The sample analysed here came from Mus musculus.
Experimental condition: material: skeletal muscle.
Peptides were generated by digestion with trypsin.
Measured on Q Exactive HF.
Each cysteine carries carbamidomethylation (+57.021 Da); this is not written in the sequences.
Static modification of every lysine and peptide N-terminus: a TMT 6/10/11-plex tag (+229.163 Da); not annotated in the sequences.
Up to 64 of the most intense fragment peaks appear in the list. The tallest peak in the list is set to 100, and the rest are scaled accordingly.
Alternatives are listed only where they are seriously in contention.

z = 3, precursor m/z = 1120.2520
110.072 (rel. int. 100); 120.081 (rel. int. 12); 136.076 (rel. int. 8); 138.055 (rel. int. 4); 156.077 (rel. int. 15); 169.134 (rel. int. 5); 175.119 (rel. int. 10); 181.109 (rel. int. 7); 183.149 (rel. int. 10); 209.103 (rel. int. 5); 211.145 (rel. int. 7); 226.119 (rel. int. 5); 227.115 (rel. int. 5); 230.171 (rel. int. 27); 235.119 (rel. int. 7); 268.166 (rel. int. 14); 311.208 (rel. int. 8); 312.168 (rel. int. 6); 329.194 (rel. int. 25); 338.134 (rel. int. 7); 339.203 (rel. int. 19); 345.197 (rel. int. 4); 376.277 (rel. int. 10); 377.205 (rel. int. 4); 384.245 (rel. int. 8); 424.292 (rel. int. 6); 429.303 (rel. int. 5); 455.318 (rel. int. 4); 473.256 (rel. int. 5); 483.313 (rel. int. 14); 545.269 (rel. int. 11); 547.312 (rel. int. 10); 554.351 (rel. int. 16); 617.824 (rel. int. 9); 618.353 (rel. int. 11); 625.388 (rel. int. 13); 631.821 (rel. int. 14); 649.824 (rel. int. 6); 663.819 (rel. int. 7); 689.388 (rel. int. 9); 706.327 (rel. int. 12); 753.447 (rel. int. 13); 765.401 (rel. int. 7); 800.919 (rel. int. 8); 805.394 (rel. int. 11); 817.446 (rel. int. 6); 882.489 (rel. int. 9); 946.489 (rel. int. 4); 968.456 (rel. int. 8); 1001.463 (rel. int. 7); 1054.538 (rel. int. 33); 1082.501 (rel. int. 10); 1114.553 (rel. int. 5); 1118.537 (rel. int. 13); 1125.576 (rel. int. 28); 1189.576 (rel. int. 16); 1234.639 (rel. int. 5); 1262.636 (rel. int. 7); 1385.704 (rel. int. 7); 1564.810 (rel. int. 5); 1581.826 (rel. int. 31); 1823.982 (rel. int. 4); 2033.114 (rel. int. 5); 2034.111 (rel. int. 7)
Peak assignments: Imm-H = 110.072, y1 = 175.119, internal AH-CO = 181.109, internal PL-CO = 183.149, internal AH = 209.103, internal PL = 211.145, tag ion = 230.171, internal HP = 235.119, internal PLG = 268.166, y3-NH3 = 312.168, y3 = 329.194, internal PLGA = 339.203, b1 = 377.205, b2-CH4SO = 384.245, b3-CH4SO = 483.313, y5 = 545.269, b3 = 547.312, b4-CH4SO = 554.351, b4 = 618.353, b5-CH4SO = 625.388, b11²⁺ = 663.819, b5 = 689.388, b6-CH4SO = 753.447, b6 = 817.446, b7-CH4SO = 882.489, b7 = 946.489, y9 = 1001.463, b9-CH4SO = 1054.538, y10 = 1114.553, b9 = 1118.537, b10-CH4SO = 1125.576, b10 = 1189.576, y25-H2O²⁺ = 1262.636, y13 = 1385.704, y15-NH3 = 1564.810, y15 = 1581.826, y20 = 2033.114, y20 isotope = 2034.111
Candidate sequences:
* M(ox)AVAAQEGDAHPLGALPVGTLINNVESEPGR (99%)
Theoretical neutral mass: 3357.7190 Da; Precursor error: +4.5 ppm; Share of listed intensity explained: 73%; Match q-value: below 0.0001; Precursor neutral mass: 3357.734 Da; Stretches of unproven order: A2-V3, G8-D9, P12-L16, P17-V18, G19-L21, N23-E26, S27-E28, P29-G30